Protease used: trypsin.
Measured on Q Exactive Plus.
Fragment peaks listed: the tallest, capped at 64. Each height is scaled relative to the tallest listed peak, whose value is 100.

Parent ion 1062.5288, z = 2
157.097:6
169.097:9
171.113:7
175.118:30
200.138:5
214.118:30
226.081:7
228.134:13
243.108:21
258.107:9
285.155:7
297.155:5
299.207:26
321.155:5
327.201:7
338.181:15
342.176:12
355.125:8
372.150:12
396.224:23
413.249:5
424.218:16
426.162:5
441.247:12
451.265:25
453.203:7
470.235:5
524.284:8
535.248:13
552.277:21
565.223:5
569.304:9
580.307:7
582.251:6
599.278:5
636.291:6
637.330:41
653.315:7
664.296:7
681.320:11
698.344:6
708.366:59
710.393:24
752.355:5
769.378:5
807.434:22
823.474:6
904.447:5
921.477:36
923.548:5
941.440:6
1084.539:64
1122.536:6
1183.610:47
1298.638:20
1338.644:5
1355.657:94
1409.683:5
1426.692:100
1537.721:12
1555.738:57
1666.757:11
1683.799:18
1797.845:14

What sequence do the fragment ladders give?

The precursor ion at m/z 1062.5288 carries charge 2+, so its neutral mass is 2123.043 Da.

The y ions, taken from the C-terminus, build up from water plus a proton (19.018):
y1 175.118: +156.100 = R
y2 338.181: +163.063 = Y
y3 451.265: +113.084 = L/I
y4 580.307: +129.042 = E
y5 637.330: +57.023 = G
y6 708.366: +71.036 = A
y7 807.434: +99.068 = V
y8 921.477: +114.043 = N
y9 1084.539: +163.062 = Y
y10 1183.610: +99.071 = V
y11 1298.638: +115.028 = D
y12 1355.657: +57.019 = G
y13 1426.692: +71.035 = A
y14 1555.738: +129.046 = E
y15 1683.799: +128.061 = Q
y16 1797.845: +114.046 = N
What remains between the final y ion and the whole peptide (MH+)? 326.21 = a stretch that the mass alone does not identify

b series from the N-terminal end, starting value H+ (1.007):
b ion 157.097: +156.090 = possibly R, or G + V (order not shown)
b ion 214.118: +57.021 = G
b ion 327.201: +113.083 = L/I
b ion 441.247: +114.046 = N
b ion 569.304: +128.057 = Q
b ion 698.344: +129.040 = E
b ion 769.378: +71.034 = A

The steps fix [gap 156.090]GLNQEAGDVYNVAGELYR, where a mass stands for residues that they leave open. Each L may be isoleucine.

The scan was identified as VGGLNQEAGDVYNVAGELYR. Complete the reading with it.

- VG: calculated 156.090, observed 156.090
Peptide mass: 2123.028 Da (calculated).

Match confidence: 90%
Fragment matches: y1 +R 175.118, y2 +Y 338.181, y3 +L 451.265, y4 +E 580.307, y5 +G 637.330, y6 +A 708.366, y7 +V 807.434, y8 +N 921.477, y9 +Y 1084.539, y10 +V 1183.610, y11 +D 1298.638, y12 +G 1355.657, y13 +A 1426.692, y14 +E 1555.738, y15 +Q 1683.799, y16 +N 1797.845, b2 +VG 157.097, b3 +G 214.118, b4 +L 327.201, b5 +N 441.247, b6 +Q 569.304, b7 +E 698.344, b8 +A 769.378, y2-NH3 321.155, y8-NH3 904.447, y14-H2O 1537.721, y15-NH3 1666.757, b5-NH3 424.218, b6-NH3 552.277, b7-NH3 681.320, b8-NH3 752.355, a4 299.207, a5 413.249, internal-GL 171.113, internal-LN-CO 200.138, internal-LN 228.134, internal-NQ 243.108, internal-QE 258.107, internal-GLN 285.155, internal-GGLN 342.176, internal-NQE 372.150